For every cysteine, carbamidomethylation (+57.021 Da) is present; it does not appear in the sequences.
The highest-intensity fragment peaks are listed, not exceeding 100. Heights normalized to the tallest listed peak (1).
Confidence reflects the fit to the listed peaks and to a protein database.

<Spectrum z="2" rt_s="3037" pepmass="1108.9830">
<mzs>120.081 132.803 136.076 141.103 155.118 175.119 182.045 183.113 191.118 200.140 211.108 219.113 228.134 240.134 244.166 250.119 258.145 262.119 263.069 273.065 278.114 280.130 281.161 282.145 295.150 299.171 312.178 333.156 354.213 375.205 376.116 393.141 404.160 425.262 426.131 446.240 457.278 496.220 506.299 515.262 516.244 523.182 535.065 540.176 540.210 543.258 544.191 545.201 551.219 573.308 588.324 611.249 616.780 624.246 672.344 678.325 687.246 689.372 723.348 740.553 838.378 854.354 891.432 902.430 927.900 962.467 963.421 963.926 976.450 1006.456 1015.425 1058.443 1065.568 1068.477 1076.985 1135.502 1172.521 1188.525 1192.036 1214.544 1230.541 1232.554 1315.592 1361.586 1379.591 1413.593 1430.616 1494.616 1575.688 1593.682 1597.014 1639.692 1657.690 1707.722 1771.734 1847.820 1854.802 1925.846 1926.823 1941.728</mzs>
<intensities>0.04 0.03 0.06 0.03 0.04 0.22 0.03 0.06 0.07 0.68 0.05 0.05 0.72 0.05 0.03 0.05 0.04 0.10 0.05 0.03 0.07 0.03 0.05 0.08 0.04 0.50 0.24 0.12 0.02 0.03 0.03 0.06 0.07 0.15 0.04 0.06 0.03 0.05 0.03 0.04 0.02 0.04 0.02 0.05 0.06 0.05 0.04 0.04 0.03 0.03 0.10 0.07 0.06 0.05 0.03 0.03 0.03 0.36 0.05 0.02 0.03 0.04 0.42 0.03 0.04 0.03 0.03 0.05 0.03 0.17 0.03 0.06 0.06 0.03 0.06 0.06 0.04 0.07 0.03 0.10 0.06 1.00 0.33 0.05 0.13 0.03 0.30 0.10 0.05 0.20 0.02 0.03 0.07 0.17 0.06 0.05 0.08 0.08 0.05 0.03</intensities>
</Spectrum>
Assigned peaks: y1 +R = 175.119, y2 +H = 312.178, y3 +L = 425.262, y4 +Y = 588.324, y5 +T = 689.372, y7 +SD = 891.432, y8 +D = 1006.456, y9 +E = 1135.502, y10 +P = 1232.554, y10++ = 616.780, y11 +M[Oxidation] = 1379.591, y12 +D = 1494.616, y13 +Y = 1657.690, y14 +N = 1771.734, b2 +NI = 228.134, b3 +A = 299.171, b4 +F = 446.240, b6 +NY = 723.348, b7 +D = 838.378, y2-NH3 = 295.150, y5-NH3 = 672.344, y10-H2O = 1214.544, y11-CH4SO = 1315.592, y11-H2O = 1361.586, y12-CH4SO = 1430.616, y13-CH4SO = 1593.682, y14-CH4SO = 1707.722, y15-CH4SO = 1854.802, b2-NH3 = 211.108, b3-H2O = 281.161, b3-NH3 = 282.145, b5-NH3 = 543.258, a2 = 200.140, precursor-CH4SO++ = 1076.985, internal AF-CO = 191.118, internal AF = 219.113, internal NY-CO = 250.119, internal FN = 262.119, internal DM[Oxidation] = 263.069, internal NY = 278.114, internal AFN = 333.156, internal NYD = 393.141, internal YDM[Oxidation] = 426.131, internal AFNY = 496.220, internal TYLH = 515.262, internal YDM[Oxidation]P = 523.182, internal NYDM[Oxidation] = 540.176, internal FNYD = 540.210, internal PEDSD = 544.191, imm. F = 120.081, imm. Y = 136.076
Assignment: NIAFNYDM[Oxidation]PEDSDTYLHR 99%
Monoisotopic mass: 2215.9480 Da; Error: +1.5 ppm; Share of listed intensity explained: 81%; Species: Homo sapiens; Measured neutral mass: 2215.951 Da

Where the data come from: Sample from Homo sapiens. Sample conditions: clinical group: histologically normal; time: adult; material: CD4+ T cells; extract: basic reversed-phase peptide fractionation; method: basic reversed-phase fractionation, LTQ Orbitrap Elite; fraction: 02. Spectra were acquired by HCD fragmentation.